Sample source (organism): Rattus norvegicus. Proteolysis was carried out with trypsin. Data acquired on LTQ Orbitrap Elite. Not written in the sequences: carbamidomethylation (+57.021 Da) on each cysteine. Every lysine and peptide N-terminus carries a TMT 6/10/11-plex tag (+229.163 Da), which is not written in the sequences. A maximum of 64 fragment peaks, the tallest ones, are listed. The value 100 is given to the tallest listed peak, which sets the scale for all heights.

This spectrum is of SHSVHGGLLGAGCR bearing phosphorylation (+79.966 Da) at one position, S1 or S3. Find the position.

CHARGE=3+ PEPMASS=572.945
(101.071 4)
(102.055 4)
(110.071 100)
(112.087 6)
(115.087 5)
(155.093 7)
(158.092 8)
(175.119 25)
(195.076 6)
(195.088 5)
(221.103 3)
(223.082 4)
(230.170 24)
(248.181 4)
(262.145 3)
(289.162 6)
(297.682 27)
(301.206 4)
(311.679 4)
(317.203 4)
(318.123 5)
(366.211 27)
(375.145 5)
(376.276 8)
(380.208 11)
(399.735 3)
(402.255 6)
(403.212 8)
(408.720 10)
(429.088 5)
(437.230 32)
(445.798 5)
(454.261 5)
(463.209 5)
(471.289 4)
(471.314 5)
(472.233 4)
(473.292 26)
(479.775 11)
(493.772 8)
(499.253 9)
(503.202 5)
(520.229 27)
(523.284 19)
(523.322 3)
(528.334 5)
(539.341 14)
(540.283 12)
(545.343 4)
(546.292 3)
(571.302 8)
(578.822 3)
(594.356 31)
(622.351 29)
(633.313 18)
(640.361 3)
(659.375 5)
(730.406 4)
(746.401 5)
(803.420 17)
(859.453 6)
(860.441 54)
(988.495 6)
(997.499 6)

Placement on S3 fits b1 at 317.203 and b2 at 454.261; placement on S1 does not. The site is S3, that is, SHS[Phospho]VHGGLLGAGCR.

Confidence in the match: 99%
Matched peaks: 175.119 y1; 463.209 y4; 520.229 y5; 633.313 y6; 746.401 y7; 803.420 y8; 860.441 y9; 997.499 y10; 499.253 y10^2+; 317.203 b1; 454.261 b2; 158.092 y1-NH3; 318.123 y2-NH3; 375.145 y3-NH3; 503.202 y5-NH3; 523.284 b3-H3PO4; 262.145 b3-H3PO4^2+; 622.351 b4-H3PO4; 311.679 b4-H3PO4^2+; 380.208 b5-H3PO4^2+; 408.720 b6-H3PO4^2+; 437.230 b7-H3PO4^2+; 493.772 b8-H3PO4^2+; 578.822 b10-H3PO4^2+; 540.283 parent-H3PO4^3+; 195.088 internal HG; 110.071 imm H; 112.087 imm R-NH3; 230.170 cleaved tag